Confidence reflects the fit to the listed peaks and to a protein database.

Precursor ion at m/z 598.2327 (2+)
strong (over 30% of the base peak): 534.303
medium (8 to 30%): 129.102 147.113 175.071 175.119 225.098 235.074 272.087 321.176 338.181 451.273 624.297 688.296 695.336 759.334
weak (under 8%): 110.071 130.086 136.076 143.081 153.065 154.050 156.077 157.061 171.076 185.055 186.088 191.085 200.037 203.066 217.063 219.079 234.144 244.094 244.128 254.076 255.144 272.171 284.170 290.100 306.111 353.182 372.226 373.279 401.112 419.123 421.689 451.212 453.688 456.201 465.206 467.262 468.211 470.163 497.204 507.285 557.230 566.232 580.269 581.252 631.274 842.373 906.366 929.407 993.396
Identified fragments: y(6) at 688.296 | b(3)-H2O at 272.087 | y(1)-H2O at 129.102 | a(2) at 175.071 | y(1) at 147.113 | y(6)-CH4SO at 624.297 | y(3) at 321.176 | b(2) at 203.066 | y(9)-CH4SO++ at 465.206 | precursor-CH4SO++ at 566.232 | b(2)-H2O at 185.055 | y(4) at 468.211 | y(2) at 234.144 | y(5) at 631.274 | y(8) at 906.366 | y(8)-CH4SO++ at 421.689 | y(1)-NH3 at 130.086 | y(8)-CH4SO at 842.373 | imm. Y at 136.076 | y(8)++ at 453.688 | y(9)++ at 497.204 | b(3) at 290.100 | y(9)-CH4SO at 929.407 | int(SSM) at 306.111 | y(9) at 993.396
Peptide: DSSMSGYM(+15.99)SSK - 90%; DSSM(+15.99)SGYMSSK - 5%
The doubt is over which residue is modified.
Theoretical neutral mass: 1194.4533 Da | Mass error: -2.0 ppm | Matched intensity: 35% | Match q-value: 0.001 | Order not shown by the fragments: D1-S2, M4-S5

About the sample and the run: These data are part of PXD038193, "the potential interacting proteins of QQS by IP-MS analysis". organism=Arabidopsis thaliana. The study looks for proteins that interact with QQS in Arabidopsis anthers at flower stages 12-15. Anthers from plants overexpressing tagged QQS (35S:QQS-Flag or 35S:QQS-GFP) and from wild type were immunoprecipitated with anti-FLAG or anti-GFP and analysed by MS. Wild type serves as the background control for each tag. Anthers at flower stages 12-15 were collected; proteins were immunoprecipitated via the FLAG or GFP tag and analysed by LC-MS/MS on an LTQ instrument. Recorded for this sample: material: anthers; time: flower stage 12-15; genotype: QQS overexpression (35S:QQS-Flag); extract: anti-FLAG immunoprecipitation. Digestion protease: trypsin. The spectra come from LTQ, and fragmentation was by HCD.